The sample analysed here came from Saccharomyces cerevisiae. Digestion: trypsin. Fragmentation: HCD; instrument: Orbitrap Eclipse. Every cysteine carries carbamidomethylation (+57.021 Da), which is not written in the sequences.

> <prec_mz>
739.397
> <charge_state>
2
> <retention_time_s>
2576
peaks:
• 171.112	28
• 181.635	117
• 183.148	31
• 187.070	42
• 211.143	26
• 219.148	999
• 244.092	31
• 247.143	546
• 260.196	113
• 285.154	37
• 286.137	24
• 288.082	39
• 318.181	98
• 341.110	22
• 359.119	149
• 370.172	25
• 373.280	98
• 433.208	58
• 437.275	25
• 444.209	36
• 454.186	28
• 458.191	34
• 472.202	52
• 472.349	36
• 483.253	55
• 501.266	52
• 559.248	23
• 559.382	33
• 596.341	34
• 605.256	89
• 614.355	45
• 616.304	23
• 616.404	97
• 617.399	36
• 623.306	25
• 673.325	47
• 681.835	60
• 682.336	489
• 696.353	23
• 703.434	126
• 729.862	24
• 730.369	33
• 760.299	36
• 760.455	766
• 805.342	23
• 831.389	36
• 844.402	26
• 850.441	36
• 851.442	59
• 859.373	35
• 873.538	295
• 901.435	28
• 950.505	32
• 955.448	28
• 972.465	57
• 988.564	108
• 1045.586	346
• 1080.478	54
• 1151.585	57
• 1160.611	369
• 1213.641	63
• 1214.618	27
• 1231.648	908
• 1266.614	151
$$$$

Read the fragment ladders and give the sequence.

The precursor at m/z 739.397 with charge 2+ has a neutral mass of 1476.779 Da.

Take water plus a proton (19.018) as the start and read the y series from the C-terminus:
y2 260.196: +241.178 = a gap (could be K + L/I, in either order)
y3 373.280: +113.084 = L/I
y4 472.349: +99.069 = V
y5 559.382: +87.033 = S
y6 616.404: +57.022 = G
y7 703.434: +87.030 = S
y8 760.455: +57.021 = G
y9 873.538: +113.083 = L/I
y10 988.564: +115.026 = D
y11 1045.586: +57.022 = G
y12 1160.611: +115.025 = D
y13 1231.648: +71.037 = A
Last y -> MH+ (whole peptide): 246.14 = a gap (could be F + V, in either order)

b-ion ladder, read starting at the N-terminus, from a single proton (1.007):
b2 247.143: +246.136 = a gap (could be F + V, in either order)
b3 318.181: +71.038 = A
b4 433.208: +115.027 = D
b6 605.256: +172.048 = a gap (could be D + G, in either order)

Result: <gap 246.136>ADGDLGSGSVL<gap 241.178>, incomplete where a mass is shown. L stands for leucine or isoleucine, which have the same mass.

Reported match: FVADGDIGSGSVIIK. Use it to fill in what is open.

FV accounts for the 246.136 gap (calc. 246.137).
IK accounts for the 241.178 gap (calc. 241.179).
Its calculated mass is 1476.782 Da, and the precursor gives 1476.779.

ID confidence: 99%
Annotated peaks: int VA (171.112) | int AD (187.070) | a2+ (219.148) | int ADG (244.092) | b2+ (247.143) | y2+ (260.196) | int VAD (286.137) | int DGD (288.082) | b3+ (318.181) | int ADGD (359.119) | y3+ (373.280) | b4+ (433.208) | y9++ (437.275) | y4+ (472.349) | y5+ (559.382) | b6+ (605.256) | y6+ (616.404) | y7+ (703.434) | y8+ (760.455) | y9+ (873.538) | y10+ (988.564) | y11+ (1045.586) | y12+ (1160.611) | y13-H2O+ (1213.641) | y13-NH3+ (1214.618) | y13+ (1231.648)